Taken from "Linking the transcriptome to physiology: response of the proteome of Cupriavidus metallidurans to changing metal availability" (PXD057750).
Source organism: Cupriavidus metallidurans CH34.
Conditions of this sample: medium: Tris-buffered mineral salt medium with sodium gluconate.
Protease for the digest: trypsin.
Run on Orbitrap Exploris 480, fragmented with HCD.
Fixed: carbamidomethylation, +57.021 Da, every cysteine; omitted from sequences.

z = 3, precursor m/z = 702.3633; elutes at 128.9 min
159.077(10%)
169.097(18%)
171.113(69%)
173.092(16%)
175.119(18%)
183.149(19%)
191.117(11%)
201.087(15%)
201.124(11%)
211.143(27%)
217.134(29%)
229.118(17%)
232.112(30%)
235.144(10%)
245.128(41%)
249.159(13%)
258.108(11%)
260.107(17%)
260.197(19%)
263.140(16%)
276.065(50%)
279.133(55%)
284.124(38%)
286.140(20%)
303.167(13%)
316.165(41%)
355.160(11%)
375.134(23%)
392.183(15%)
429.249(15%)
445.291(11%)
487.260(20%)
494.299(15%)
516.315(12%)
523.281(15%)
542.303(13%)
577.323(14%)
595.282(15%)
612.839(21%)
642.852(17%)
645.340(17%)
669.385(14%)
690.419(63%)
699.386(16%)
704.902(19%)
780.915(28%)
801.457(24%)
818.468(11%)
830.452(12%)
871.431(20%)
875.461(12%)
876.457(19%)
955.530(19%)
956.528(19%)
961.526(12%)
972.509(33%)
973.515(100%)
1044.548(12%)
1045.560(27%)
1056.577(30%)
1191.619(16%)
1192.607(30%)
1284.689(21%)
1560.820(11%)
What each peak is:
171.11: b2
260.20: y2
286.14: b3
375.13: int(DCV)
392.18: int(YLD)
494.30: y4
642.85: y11(2+)
690.42: y6
699.39: y12(2+)
780.92: y13(2+)
801.46: y7-17
818.47: y7
830.45: y14(2+)
955.53: y8
956.53: y8+i
1056.58: y9
1284.69: y11
1560.82: y13
Leading candidate: GLDCVYLDITHQPVSFLK - 0.99
Elemental formula: C96H149N23O28S | Theoretical neutral mass: 2104.0663 Da | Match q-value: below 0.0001 | Source protein: L-aspartate oxidase (nadB, Q1LJD1) | Location: 296-313 | Observed mass: 2104.068 Da | Order not shown by the fragments: G1-L2, D8-I9, P13-V14, S15-F16, L17-K18